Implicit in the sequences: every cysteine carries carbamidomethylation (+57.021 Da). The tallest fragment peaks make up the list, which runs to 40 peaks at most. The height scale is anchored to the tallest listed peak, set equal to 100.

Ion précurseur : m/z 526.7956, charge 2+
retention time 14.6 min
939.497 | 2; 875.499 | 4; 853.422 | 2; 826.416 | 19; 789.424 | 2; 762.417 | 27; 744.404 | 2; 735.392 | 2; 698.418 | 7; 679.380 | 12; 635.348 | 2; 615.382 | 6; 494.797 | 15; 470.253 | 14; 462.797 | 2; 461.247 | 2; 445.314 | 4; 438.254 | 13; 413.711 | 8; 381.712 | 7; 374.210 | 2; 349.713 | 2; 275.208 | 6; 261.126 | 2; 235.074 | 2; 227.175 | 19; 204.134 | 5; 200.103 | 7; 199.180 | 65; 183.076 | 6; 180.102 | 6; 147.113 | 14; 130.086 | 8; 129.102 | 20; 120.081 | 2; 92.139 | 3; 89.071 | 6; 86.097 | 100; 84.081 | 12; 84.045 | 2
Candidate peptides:
* LLM[Oxidation]SM[Oxidation]GLKK [confident]
Modified residues: oxidation on M3 and oxidation on M5
Calculated monoisotopic mass: 1051.5770 Da
Matched intensity: 87%
Source protein: Malic protein NAD-binding protein (Cthe_0344, A3DCA3)
Taxon: Acetivibrio thermocellus
Precursor neutral mass: 1051.577 Da
Identified fragments:
y1	147.113
y2	275.208
y4	445.314
y6	679.380
y7	826.416
y7^2	413.711
y8	939.497
y8^2	470.253
b2	227.175
b3	374.210
b4	461.247
y1-H2O	129.102
y1-NH3	130.086
y6-CH4SO	615.382
y7-CH4SO	762.417
y7-CH4SO^2	381.712
y8-CH4SO	875.499
y8-CH4SO^2	438.254
a2	199.180
p-CH4SO^2	494.797
M[Oxidation]S internal	235.074
LM[Oxidation] internal	261.126
immonium K-NH3	84.081
immonium L/I	86.097

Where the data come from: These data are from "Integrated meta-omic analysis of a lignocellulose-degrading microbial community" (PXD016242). Sample details: organism: SEM1b microbial consortium (Ruminiclostridium thermocellum, Coprothermobacter proteolyticus, Methanothermobacter thermautotrophicus and others); material: cells from culture; medium: spruce cellulose medium; time: 23 h. Digested with trypsin. Fragmentation: HCD; instrument: Q Exactive.